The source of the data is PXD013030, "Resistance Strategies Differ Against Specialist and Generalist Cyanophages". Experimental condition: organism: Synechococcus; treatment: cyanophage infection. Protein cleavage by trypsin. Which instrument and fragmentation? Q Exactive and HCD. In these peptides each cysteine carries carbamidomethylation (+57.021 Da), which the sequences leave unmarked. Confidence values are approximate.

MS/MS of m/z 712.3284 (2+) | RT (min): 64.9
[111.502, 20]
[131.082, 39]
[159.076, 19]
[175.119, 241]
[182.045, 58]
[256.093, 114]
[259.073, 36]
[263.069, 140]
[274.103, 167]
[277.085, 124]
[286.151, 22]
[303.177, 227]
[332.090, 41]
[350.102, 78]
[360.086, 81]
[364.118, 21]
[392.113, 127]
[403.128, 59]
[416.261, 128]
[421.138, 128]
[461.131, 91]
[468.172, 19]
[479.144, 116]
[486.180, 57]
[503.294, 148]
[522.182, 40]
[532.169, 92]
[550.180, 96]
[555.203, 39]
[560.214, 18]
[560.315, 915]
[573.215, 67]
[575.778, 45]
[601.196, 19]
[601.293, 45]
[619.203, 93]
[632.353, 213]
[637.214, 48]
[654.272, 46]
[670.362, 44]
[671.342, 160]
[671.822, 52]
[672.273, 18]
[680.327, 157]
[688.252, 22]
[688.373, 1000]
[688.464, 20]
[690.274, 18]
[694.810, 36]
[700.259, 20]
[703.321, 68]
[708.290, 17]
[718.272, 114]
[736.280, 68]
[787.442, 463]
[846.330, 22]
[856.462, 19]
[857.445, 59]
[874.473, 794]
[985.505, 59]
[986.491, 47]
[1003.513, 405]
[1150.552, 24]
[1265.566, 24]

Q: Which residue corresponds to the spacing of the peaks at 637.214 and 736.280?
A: The distance between the peaks is 99.066, which fits the residue mass of valine (V), 99.068.

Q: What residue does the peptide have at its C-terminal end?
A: That is arginine (R).

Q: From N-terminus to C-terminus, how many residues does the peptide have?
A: It has 13 residues.

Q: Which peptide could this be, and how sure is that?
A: ASDM(+15.99)ESVQGSIQR
Match probability: 0.99

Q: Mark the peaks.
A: 175.119 [y1], 303.177 [y2], 416.261 [y3], 503.294 [y4], 560.315 [y5], 688.373 [y6], 787.442 [y7], 874.473 [y8], 1003.513 [y9], 1150.552 [y10], 575.778 [y10^2+], 159.076 [b2], 274.103 [b3], 421.138 [b4], 550.180 [b5], 637.214 [b6], 736.280 [b7], 286.151 [y2-NH3], 670.362 [y6-H2O], 671.342 [y6-NH3], 856.462 [y8-H2O], 857.445 [y8-NH3], 985.505 [y9-H2O], 986.491 [y9-NH3], 256.093 [b3-H2O], 403.128 [b4-H2O], 486.180 [b5-CH4SO], 532.169 [b5-H2O], 573.215 [b6-CH4SO], 619.203 [b6-H2O], 718.272 [b7-H2O], 846.330 [b8-H2O], 131.082 [a2], 522.182 [a5], 708.290 [a7], 680.327 [precursor-CH4SO^2+], 703.321 [precursor-H2O^2+], 259.073 [int(M(+15.99)E-H2O)], 263.069 [int(DM(+15.99))], 277.085 [int(M(+15.99)E)], 332.090 [int(SDM(+15.99)-H2O)], 350.102 [int(SDM(+15.99))], 364.118 [int(M(+15.99)ES)], 392.113 [int(DM(+15.99)E)], 479.144 [int(SDM(+15.99)E)]